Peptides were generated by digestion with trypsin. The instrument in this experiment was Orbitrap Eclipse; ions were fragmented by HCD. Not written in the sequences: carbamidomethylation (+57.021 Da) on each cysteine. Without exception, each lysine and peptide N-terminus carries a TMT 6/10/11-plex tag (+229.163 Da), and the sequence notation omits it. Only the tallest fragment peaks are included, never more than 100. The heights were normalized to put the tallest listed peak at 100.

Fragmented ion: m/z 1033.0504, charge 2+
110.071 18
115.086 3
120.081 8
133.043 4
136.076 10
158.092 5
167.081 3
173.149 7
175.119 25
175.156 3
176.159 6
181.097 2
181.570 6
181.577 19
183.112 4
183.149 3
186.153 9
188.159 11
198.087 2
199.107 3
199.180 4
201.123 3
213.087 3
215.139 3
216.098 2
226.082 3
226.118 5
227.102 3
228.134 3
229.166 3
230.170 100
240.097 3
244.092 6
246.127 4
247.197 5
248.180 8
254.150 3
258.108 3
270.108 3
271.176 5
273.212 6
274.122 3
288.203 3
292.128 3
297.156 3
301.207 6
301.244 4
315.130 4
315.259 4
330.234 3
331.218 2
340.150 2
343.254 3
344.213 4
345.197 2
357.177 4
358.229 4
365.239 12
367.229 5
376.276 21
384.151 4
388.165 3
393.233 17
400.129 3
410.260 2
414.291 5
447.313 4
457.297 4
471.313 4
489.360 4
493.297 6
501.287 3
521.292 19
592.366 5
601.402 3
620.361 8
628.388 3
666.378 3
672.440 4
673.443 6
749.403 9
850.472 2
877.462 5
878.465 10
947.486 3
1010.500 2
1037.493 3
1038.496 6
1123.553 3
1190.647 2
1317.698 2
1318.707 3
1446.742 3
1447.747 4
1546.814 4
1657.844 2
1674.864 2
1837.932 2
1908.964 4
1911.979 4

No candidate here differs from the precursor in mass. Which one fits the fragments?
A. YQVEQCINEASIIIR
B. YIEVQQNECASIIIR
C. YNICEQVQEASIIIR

Option A: YQVEQCINEASIIIR.

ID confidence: confident, 99%
Fragment annotation: 133.043 [immonium C(cam)]; 136.076 [immonium Y]; 158.092 [y1-NH3]; 175.119 [y1]; 230.170 [cleaved tag]; 271.176 [y2-NH3]; 288.203 [y2]; 315.130 [NEA internal]; 357.177 [QVE internal]; 365.239 [a1]; 388.165 [CIN internal]; 393.233 [b1]; 493.297 [a2]; 521.292 [b2]; 592.366 [a3]; 601.402 [y5]; 620.361 [b3]; 672.440 [y6]; 749.403 [b4]; 877.462 [b5]; 1037.493 [b6]